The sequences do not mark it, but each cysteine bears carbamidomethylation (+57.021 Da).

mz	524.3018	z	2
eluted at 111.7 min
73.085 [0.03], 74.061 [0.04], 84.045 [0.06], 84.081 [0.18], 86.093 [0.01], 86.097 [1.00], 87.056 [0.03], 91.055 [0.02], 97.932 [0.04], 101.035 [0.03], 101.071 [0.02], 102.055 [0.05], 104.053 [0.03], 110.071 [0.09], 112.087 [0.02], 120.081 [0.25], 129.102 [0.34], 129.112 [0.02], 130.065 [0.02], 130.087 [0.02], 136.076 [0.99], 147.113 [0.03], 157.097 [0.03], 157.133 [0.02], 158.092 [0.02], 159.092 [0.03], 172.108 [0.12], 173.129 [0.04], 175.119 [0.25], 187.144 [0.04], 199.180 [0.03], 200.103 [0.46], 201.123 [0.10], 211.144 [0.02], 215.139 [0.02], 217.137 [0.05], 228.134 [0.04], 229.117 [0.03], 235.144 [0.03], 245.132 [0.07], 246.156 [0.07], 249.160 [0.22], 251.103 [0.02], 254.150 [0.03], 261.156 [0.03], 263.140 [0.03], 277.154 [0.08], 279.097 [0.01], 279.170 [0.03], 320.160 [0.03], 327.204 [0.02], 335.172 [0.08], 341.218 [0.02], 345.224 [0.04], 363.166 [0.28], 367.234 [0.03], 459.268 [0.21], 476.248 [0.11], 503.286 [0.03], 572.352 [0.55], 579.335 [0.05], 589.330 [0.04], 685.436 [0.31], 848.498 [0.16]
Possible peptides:
1. (+43.01)-GVYILNVAR	strong
Explained intensity: 73%
Cleavages seen: 8 of 8
Protein match: D-3-phosphoglycerate dehydrogenase (NEMVEDRAFT_v1g170150, A7SFV8)
Protein's organism: Nematostella vectensis
Precursor neutral mass: 1046.589 Da
Identified fragments: 86.097: immonium L/I, 87.056: immonium N, 101.035: b1, 112.087: immonium R-NH3, 129.112: immonium R, 136.076: immonium Y, 158.092: y1-NH3, 172.108: a2, 175.119: y1, 200.103: b2, 228.134: LN internal, 235.144: VY-CO internal, 246.156: y2, 249.160: YI-CO internal, 263.140: VY internal, 277.154: YI internal, 327.204: LNV internal, 335.172: a3, 341.218: ILN internal, 345.224: y3, 363.166: b3, 459.268: y4, 476.248: b4, 572.352: y5, 589.330: b5, 685.436: y6, 848.498: y7

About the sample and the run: organism=Nematostella vectensis. Peptides were generated by digestion with trypsin. MS/MS on Q Exactive, fragmentation by HCD.